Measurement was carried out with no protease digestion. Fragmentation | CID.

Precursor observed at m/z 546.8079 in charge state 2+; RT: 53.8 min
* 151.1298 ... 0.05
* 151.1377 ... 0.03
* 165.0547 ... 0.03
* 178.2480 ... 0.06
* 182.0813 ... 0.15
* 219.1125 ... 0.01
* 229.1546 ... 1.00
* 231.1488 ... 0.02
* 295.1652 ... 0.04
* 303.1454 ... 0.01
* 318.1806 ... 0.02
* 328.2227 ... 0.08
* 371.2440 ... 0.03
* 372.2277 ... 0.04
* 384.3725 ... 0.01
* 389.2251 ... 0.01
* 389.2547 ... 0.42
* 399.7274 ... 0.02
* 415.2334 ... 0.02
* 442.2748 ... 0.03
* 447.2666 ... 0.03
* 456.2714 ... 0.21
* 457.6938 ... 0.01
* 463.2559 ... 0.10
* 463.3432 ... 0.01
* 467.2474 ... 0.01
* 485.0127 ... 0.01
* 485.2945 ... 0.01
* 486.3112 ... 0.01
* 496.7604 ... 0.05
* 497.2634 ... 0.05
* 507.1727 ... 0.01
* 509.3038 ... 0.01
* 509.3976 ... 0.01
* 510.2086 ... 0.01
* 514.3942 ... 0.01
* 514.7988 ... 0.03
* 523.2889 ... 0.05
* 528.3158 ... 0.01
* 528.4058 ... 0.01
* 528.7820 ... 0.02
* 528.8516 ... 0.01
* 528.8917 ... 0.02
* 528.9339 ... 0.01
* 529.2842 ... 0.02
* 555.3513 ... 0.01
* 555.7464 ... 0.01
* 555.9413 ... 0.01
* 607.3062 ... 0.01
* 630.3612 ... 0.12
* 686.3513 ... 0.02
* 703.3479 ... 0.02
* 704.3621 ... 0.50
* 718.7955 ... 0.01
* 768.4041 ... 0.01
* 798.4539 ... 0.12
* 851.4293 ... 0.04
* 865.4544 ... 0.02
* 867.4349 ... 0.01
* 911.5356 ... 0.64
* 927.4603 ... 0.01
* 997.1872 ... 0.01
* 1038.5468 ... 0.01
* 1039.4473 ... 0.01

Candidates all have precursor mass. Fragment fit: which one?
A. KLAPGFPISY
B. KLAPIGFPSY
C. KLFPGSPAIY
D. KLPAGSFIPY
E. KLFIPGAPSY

KLFPGSPAIY, candidate C.

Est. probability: 99%
Assigned peaks: y1 at 182.0813 | y2 at 295.1652 | b3-H2O at 371.2440 | b3-NH3 at 372.2277 | b3 at 389.2547 | b8^2+ at 399.7274 | internal LFPG at 415.2334 | b9-H2O^2+ at 447.2666 | b9^2+ at 456.2714 | y4 at 463.2559 | b4 at 486.3112 | internal PGSPAI at 523.2889 | y6 at 607.3062 | b6 at 630.3612 | y7-H2O at 686.3513 | y7 at 704.3621 | b8 at 798.4539 | y8 at 851.4293 | b9 at 911.5356